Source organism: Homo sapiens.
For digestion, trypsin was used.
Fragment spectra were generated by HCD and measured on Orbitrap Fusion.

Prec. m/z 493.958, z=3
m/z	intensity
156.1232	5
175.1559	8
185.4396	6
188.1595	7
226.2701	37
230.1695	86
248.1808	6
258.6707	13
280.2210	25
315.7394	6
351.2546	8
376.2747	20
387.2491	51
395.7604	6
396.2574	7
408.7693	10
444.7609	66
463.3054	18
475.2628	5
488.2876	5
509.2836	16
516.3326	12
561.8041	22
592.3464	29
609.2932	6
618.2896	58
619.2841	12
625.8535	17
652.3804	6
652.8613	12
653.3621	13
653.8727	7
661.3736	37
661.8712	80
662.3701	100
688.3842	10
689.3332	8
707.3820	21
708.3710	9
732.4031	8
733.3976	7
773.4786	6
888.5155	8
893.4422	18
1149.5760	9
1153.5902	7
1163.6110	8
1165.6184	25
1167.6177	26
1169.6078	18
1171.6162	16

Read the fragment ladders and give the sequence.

Precursor at m/z 493.958 and 3+, hence neutral mass 1478.852 Da.

y-ion series, C-terminus onward, starting at 19.018 (water plus a proton):
y1 376.2747: +357.2569 = K(+229.16)
y2 463.3054: +87.0307 = S
y3 592.3464: +129.0410 = E
y4 707.3820: +115.0356 = D
y? 893.4422: +186.0602 = a gap that may be W, or A + D, or E + G (this step gives no order)
From the final y ion to the whole peptide (MH+): 586.42 = K(+229.16) with the terminal +229.16

Together the steps give [+229.1629]-K[+229.1629]<gap 186.0602>DESK[+229.1629], with each open stretch written as its mass.

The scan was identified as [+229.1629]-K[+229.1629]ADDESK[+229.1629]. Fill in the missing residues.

The gap of 186.0602 is AD, calculated 186.064.
Whole peptide: calculated 1478.855 Da, measured 1478.852.

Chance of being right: 99%
Fragment ions: cleaved tag (230.17), y1 (376.27), b3++ (387.25), b4++ (444.76), y2 (463.31), parent-NH3+++ (488.29), b5++ (509.28), y3 (592.35), y4 (707.38), b4 (888.52), y6 (893.44)